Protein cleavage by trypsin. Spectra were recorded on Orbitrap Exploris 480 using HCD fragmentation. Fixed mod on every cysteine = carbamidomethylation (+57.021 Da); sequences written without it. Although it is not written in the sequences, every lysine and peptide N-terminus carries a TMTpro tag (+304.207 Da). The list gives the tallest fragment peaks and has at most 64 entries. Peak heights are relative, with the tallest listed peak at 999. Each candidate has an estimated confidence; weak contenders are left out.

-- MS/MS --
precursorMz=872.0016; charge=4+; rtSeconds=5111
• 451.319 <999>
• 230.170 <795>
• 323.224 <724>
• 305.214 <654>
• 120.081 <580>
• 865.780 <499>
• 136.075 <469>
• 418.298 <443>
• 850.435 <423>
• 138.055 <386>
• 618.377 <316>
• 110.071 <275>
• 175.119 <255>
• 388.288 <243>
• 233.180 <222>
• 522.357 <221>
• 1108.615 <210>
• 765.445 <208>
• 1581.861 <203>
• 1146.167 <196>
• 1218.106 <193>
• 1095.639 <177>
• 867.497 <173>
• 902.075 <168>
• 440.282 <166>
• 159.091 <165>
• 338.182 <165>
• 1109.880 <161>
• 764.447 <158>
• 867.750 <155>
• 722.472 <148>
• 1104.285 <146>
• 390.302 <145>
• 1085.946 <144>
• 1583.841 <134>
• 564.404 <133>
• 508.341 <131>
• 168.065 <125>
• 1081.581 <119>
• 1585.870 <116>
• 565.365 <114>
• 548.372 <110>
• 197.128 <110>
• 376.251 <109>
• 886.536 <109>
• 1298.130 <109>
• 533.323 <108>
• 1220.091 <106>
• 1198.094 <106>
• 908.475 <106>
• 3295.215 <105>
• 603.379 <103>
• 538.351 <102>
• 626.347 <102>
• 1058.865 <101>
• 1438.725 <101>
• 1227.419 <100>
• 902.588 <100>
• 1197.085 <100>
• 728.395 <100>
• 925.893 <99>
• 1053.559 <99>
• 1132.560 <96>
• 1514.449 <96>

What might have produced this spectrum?
IAEFTTNLTEEEEKSKSLAK (high)

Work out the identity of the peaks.
451.319: y1
522.357: y2
722.472: y4
902.075: y8(2+)
1095.639: y11(2+)
1146.167: y12(2+)
764.447: y12(3+)
418.298: b1
618.377: b3
765.445: b4
1081.581: b7
390.302: a1
867.497: parent-H2O(4+)
867.750: parent-NH3(4+)
120.081: imm. F
305.214: intact tag

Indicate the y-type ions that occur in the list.
y1, y2, y4, y8, y11 and y12.